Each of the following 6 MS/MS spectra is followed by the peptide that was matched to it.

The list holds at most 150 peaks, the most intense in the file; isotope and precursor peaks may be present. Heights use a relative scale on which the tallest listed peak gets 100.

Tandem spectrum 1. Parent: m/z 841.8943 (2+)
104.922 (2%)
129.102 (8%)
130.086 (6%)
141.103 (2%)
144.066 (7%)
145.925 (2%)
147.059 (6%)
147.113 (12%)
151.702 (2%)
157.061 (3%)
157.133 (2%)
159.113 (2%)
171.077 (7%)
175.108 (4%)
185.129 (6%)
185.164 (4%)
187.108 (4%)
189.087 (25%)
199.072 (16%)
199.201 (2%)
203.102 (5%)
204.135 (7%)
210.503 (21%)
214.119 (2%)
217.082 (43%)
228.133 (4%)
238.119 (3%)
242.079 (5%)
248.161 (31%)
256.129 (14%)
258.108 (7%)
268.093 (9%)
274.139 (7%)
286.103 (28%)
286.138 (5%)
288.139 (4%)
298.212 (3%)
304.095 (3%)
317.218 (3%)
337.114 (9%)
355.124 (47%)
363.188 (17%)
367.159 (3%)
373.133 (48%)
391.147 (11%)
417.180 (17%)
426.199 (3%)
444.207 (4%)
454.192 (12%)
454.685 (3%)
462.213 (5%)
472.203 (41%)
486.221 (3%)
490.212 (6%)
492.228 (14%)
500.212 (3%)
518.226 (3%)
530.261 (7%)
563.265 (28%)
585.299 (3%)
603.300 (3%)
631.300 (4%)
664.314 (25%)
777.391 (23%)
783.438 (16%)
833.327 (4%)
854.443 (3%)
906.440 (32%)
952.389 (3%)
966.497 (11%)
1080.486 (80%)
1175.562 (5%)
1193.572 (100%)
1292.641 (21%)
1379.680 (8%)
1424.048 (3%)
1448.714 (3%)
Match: DTSSVLC[+71.0371]ELTAEDTK - 0.90
Source protein: Surfactin synthase subunit 2 (srfAB, Q04747) | Position in protein: 3336-3350
Annotated peaks:
129.10,y1-H2O+
130.09,y1-NH3+
147.11,y1+
159.11,int SV-CO
187.11,int SV
189.09,a2+
199.07,b2-H2O+
217.08,b2+
248.16,y2+
256.13,int SSV-H2O
274.14,int SSV
286.10,b3-H2O+
288.14,int LC[+71.0371]
304.10,int C[+71.0371]E
363.19,y3+
373.13,b4-H2O+
391.15,b4+
417.18,int LC[+71.0371]E
472.20,b5-H2O+
490.21,b5+
492.23,y4+
518.23,int C[+71.0371]ELT
530.26,int LC[+71.0371]EL
563.27,y5+
603.30,b6+
664.31,y6+
777.39,y7+
906.44,y8+
1080.49,y9+
1175.56,y10-H2O+
1193.57,y10+
1292.64,y11+
1379.68,y12+

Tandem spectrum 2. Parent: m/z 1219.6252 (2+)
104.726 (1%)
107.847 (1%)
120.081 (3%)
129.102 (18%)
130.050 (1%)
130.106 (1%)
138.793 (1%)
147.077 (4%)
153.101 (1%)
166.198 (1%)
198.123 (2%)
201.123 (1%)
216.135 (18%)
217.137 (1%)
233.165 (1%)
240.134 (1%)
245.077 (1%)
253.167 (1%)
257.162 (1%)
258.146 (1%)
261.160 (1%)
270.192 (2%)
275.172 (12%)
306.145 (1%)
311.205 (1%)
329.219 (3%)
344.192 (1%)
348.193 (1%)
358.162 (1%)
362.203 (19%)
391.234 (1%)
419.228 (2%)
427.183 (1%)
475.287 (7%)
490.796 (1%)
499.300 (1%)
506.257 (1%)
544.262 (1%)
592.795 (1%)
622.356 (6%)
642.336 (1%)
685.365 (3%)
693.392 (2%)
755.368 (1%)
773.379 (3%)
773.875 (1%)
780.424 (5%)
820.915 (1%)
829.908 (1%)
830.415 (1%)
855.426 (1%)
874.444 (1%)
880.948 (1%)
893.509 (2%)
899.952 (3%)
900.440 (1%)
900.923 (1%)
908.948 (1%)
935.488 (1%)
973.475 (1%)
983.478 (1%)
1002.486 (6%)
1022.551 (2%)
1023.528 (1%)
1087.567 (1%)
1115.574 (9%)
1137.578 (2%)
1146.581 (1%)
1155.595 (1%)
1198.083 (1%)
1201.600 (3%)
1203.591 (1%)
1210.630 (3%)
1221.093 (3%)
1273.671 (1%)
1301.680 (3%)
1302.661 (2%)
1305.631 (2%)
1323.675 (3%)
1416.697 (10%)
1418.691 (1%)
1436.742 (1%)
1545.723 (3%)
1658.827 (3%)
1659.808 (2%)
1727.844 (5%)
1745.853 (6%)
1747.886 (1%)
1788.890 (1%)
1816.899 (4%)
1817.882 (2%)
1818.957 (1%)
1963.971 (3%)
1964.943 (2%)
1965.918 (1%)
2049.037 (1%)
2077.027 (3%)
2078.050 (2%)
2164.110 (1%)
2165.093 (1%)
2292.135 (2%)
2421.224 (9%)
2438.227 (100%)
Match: IRQTGESTEISVDELSAFISKQ - 0.99
Error: +0.9 ppm | Source protein: Proline--tRNA ligase (proS, O31755) | Position in protein: 543-564
Annotated peaks:
120.08,Imm-F
130.05,y1-NH3+
147.08,y1+
198.12,int SK-H2O
201.12,int IS
216.14,int SK
217.14,int SK 13C
233.17,int FI-CO
245.08,int DE
253.17,b2-NH3+
257.16,y2-H2O+
258.15,y2-NH3+
261.16,int FI
270.19,b2+
275.17,y2+
306.15,int SAF
329.22,int ISK
344.19,y3-H2O+
348.19,int FIS
358.16,int DEL
362.20,y3+
419.23,int LSAF
475.29,y4+
499.30,b4+
592.80,b11-H2O++
622.36,y5+
642.34,b12-H2O++
685.37,b6+
693.39,y6+
755.37,b7-NH3+
773.38,b14++
773.88,b14++ 13C
780.42,y7+
820.92,b15-H2O++
829.91,b15++
830.42,b15++ 13C
855.43,b8-H2O+
893.51,y8+
899.95,b17-H2O++
900.44,b17-NH3++
908.95,b17++
973.48,b18-H2O++
1002.49,b9+
1022.55,y9+
1087.57,a10+
1115.57,b10+
1137.58,y10+
1146.58,b21++
1210.63,p-H2O++
1273.67,a12+
1301.68,b12+
1323.68,y12+
1416.70,b13+
1545.72,b14+
1658.83,b15+
1727.84,b16-H2O+
1745.85,b16+
1788.89,a17+
1816.90,b17+
1963.97,b18+
2049.04,a19+
2077.03,b19+
2438.23,p+

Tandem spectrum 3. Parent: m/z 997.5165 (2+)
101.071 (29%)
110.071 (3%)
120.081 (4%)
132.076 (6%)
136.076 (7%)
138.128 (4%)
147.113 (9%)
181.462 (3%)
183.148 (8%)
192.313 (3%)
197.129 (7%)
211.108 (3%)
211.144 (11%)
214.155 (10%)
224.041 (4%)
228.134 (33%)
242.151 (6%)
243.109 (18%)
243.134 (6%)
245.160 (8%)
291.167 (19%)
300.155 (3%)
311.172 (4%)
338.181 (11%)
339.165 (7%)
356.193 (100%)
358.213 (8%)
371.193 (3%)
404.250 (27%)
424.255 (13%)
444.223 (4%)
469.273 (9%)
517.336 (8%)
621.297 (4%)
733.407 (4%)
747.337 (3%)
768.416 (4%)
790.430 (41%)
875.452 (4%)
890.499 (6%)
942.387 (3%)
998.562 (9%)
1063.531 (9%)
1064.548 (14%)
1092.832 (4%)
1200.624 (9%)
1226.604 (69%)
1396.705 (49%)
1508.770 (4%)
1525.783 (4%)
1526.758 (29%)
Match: LNQIEGIYC[+71.0371]VGSEILGSK - 0.90
Source protein: Arginine decarboxylase (speA, P21885) | Position in protein: 298-315
Annotated peaks:
101.07,Imm-Q
136.08,Imm-Y
147.11,y1+
211.11,b2-NH3+
214.16,int QI-CO
228.13,b2+
242.15,int QI
243.11,int NQ
243.13,int IE
291.17,y3+
300.16,int IEG
338.18,b3-H2O+
339.17,b3-NH3+
356.19,b3+
371.19,int QIE
404.25,y4+
469.27,b4+
517.34,y5+
733.41,y7+
768.42,b7+
790.43,y8+
875.45,y16-NH3++
1063.53,y10+
1226.60,y11+
1396.71,y13+
1525.78,y14+

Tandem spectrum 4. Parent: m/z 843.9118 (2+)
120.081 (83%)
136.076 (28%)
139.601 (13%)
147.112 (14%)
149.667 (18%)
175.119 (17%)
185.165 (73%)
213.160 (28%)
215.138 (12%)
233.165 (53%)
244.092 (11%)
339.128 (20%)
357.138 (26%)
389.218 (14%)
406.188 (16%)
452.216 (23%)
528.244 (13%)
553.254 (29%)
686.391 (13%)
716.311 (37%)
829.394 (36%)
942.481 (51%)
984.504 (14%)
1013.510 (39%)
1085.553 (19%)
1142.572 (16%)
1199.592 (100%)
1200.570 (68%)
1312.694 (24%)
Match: EGSTLGEALLYFGC[+71.0371]R - 0.90
Source protein: Bifunctional cytochrome P450/NADPH--P450 reductase 2 (cypB, O08336) | Position in protein: 928-942
Annotated peaks:
120.08,Imm-F
136.08,Imm-Y
175.12,y1+
215.14,int TL
357.14,b4-H2O+
406.19,y3+
553.25,y4+
716.31,y5+
829.39,y6+
942.48,y7+
1013.51,y8+
1142.57,y9+
1199.59,y10+
1312.69,y11+

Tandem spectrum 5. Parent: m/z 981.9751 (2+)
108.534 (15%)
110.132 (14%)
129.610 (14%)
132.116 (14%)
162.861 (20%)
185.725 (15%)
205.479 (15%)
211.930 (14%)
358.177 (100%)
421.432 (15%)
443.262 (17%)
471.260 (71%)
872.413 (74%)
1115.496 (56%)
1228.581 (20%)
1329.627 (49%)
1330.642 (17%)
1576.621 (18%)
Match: [Gln->pyro-Glu]-QFVLYTLDQPENDELR - 0.90
Error: -0.7 ppm | Source protein: Ribonuclease P protein component (rnpA, P25814) | Position in protein: 27-42
Annotated peaks:
358.18,b3+
443.26,a4+
471.26,b4+
872.41,y7+
1115.50,y9+
1228.58,y10+
1329.63,y11+
1330.64,y11+ 13C

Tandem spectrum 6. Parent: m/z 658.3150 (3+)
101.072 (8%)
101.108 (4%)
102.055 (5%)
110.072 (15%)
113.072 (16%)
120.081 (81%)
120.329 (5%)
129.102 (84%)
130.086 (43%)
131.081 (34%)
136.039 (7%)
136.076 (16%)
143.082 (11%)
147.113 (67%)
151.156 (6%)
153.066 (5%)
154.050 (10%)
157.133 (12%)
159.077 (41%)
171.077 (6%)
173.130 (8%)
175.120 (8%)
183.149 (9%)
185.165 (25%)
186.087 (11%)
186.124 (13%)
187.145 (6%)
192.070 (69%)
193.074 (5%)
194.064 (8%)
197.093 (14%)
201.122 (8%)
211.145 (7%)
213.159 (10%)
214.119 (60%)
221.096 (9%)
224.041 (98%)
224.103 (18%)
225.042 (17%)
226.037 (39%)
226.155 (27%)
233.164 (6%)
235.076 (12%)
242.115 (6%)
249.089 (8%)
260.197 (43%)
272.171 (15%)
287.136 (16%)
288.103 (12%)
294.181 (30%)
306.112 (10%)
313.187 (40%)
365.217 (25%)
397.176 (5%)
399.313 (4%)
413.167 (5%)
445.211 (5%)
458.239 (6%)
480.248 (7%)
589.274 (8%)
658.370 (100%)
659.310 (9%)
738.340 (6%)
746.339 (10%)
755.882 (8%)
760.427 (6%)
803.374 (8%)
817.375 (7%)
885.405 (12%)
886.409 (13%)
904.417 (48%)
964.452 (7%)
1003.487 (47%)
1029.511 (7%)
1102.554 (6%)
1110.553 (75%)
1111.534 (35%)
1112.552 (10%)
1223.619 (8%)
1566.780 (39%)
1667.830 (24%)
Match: ASM[Oxidation]TGTGQLPKFEEDAFK - 0.99
Error: -0.8 ppm | Source protein: Serine--tRNA ligase (serS, P37464) | Position in protein: 203-220
Annotated peaks:
101.07,Imm-Q
101.11,Imm-K
102.06,Imm-E
120.08,Imm-F
129.10,y1-H2O+
130.09,y1-NH3+
131.08,a2+
147.11,y1+
159.08,b2+
242.12,b3-CH4SO+
287.14,int TGQ
288.10,b3-H2O+
294.18,y2+
306.11,b3+
365.22,y3+
480.25,y4+
738.34,y6+
746.34,int PKFEED
885.41,y7+
886.41,y7+ 13C
1110.55,y9+
1223.62,y10+
1566.78,y14+
1667.83,y15+

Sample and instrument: Origin (species): Bacillus subtilis subsp. subtilis str. 168. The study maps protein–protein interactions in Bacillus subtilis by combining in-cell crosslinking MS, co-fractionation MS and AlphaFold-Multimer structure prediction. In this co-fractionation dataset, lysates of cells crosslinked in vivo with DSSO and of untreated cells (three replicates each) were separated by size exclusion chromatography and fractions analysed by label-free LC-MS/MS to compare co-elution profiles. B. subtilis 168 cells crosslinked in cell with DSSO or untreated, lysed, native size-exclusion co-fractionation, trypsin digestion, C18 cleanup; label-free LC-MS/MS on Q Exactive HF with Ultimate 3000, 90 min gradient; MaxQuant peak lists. Protease: trypsin.